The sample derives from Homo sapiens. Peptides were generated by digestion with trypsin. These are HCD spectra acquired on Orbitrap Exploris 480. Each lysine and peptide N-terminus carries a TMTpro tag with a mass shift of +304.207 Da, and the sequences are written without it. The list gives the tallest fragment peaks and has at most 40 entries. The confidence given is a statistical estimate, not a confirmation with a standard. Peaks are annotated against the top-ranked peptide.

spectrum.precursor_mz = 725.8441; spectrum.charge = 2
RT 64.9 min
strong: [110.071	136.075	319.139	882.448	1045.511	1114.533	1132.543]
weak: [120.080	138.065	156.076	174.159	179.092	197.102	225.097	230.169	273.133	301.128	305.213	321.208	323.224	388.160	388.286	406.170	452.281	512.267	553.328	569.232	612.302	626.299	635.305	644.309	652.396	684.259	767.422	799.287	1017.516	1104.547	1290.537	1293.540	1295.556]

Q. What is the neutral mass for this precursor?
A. The m/z less the proton mass (1.00728), all multiplied by 2, is 1449.674 Da.

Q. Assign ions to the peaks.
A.
mz,ion
319.139,y2
406.170,y3
569.232,y4
684.259,y5
799.287,y6
452.281,b1
553.328,b2
652.396,b3
767.422,b4
882.448,b5
1045.511,b6
1132.543,b7
635.305,b8²⁺
301.128,y2-H2O
388.160,y3-H2O
1114.533,b7-H2O
626.299,b8-H2O²⁺
1017.516,a6
1104.547,a7
197.102,internal SH-CO
225.097,internal SH
110.071,H immonium
120.080,F immonium
136.075,Y immonium
305.213,cleaved tag

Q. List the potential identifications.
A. FTVDDYSHY
Probability correct: 0.99

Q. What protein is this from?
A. Cytoplasmic dynein 2 heavy chain 1 (DYNC2H1, Q8NCM8), residues 2484 to 2492.

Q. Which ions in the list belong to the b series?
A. b1, b2, b3, b4, b5, b6, b7 and b8.